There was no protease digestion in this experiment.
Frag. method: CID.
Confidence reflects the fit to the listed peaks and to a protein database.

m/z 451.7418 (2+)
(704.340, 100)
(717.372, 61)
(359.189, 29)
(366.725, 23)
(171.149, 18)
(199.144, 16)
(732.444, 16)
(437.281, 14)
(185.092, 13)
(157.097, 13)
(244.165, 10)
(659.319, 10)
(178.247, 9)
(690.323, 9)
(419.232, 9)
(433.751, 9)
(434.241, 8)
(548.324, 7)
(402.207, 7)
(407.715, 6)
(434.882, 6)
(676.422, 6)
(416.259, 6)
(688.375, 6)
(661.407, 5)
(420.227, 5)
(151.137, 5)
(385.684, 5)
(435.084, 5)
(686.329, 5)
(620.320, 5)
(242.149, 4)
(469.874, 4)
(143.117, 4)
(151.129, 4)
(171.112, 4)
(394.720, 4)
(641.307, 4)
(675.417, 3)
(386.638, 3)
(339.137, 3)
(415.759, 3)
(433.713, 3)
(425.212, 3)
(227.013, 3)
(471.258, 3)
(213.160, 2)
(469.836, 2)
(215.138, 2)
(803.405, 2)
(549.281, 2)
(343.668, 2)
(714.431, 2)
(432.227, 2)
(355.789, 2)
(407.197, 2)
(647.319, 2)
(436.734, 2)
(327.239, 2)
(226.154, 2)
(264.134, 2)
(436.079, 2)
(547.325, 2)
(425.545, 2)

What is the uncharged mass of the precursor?
First m/z − 1.00728, then × 2: 901.469 Da.

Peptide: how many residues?
9 residues in total.

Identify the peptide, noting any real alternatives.
* VVGSQGMPK (0.99)

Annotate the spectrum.
171.149 (a2), 199.144 (b2), 226.154 (y2-H2O), 244.165 (y2), 343.668 (y7-H2O++), 402.207 (y8++), 432.227 (y4), 471.258 (b5), 641.307 (b7-H2O), 647.319 (y6), 659.319 (b7), 686.329 (y7-H2O), 704.340 (y7), 803.405 (y8)

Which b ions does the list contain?
b2, b5 and b7.

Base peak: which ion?
The ion at m/z 704.340 is y7, corresponding to the last 7 residues (GSQGMPK), charge 1+.

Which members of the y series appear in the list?
y2, y4, y6, y7 and y8.